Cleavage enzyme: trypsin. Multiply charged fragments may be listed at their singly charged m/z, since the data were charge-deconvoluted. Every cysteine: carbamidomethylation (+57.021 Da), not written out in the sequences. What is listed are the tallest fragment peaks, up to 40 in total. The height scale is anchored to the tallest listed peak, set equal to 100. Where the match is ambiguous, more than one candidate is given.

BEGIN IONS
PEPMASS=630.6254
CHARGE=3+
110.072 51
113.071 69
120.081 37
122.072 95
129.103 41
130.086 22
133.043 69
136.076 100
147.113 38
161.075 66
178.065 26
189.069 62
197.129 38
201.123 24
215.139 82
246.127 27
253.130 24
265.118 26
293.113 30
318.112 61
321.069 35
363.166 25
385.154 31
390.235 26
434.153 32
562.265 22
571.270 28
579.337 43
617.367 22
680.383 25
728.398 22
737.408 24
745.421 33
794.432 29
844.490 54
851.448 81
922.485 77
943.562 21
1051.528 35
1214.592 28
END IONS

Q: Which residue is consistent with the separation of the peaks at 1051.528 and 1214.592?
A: Measured gap 163.064 versus residue mass 163.063: a match to tyrosine (Y).

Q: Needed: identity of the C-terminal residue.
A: Histidine (H).

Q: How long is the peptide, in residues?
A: Peptide length = 17 residues.

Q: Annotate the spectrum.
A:
Y immonium 136.076
a2 215.139
y9 851.448
y10 922.485
C(cam) immonium 133.043
H immonium 110.072
y5 579.337
y11 1051.528
int ICC 434.153
b3-H2O 385.154
y8 794.432
y12 1214.592
y6 680.383
y2 253.130
y7 737.408

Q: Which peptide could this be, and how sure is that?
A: EICCLYEAGGGTGLRPH
Confidence: 0.99

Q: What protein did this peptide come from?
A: ubiquitinyl hydrolase 1 (LOC118263145, A0A9R0EYW5, Spodoptera frugiperda), residues 588 to 604; the same sequence is also encoded elsewhere (other genes: 2).

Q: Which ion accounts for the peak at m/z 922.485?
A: The peak at m/z 922.485 is the ion y10, which here means the last 10 residues (AGGGTGLRPH), charge 1+.

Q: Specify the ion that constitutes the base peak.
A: The signal at m/z 136.076 corresponds to Y immonium, namely the immonium ion of tyrosine.